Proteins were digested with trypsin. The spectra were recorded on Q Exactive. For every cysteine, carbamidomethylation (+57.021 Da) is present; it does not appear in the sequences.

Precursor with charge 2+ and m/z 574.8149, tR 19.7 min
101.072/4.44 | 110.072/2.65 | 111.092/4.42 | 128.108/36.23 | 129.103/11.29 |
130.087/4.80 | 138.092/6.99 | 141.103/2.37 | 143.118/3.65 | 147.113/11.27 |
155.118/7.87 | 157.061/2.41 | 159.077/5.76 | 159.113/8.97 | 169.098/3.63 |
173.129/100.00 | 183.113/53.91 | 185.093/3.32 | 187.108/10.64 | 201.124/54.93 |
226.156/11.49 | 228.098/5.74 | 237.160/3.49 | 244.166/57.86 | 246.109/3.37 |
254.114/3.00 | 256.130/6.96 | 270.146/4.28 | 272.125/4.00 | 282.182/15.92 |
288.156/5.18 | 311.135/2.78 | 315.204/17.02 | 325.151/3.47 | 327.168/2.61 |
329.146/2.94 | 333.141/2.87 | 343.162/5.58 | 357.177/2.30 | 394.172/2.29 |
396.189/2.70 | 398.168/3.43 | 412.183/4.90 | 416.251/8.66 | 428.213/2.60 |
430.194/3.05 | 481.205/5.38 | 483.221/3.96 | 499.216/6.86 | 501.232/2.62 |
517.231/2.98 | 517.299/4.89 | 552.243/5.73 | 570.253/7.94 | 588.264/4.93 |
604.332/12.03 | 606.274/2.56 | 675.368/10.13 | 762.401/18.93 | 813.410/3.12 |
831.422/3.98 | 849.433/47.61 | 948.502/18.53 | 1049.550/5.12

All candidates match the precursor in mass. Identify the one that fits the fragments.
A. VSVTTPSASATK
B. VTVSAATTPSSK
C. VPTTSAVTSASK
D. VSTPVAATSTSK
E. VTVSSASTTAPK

E, peptide VTVSSASTTAPK. The number of matched b and y ions is 4 for A, 6 for B, 2 for C, 4 for D and 12 for E.

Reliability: 99%
Ion assignments: y1-H2O (129.103), y1-NH3 (130.087), AP-CO internal (141.103), y1 (147.113), SA internal (159.077), VS-CO internal (159.113), AP internal (169.098), a2 (173.129), b2-H2O (183.113), VS internal (187.108), b2 (201.124), y2-H2O (226.156), SSA-H2O internal (228.098), y2 (244.166), SSA internal (246.109), TAP internal (270.146), b3-H2O (282.182), TVS internal (288.156), y3 (315.204), SSAS internal (333.141), y4 (416.251), y5 (517.299), y6 (604.332), y7 (675.368), y8 (762.401), y9-H2O (831.422), y9 (849.433), y10 (948.502), y11 (1049.550)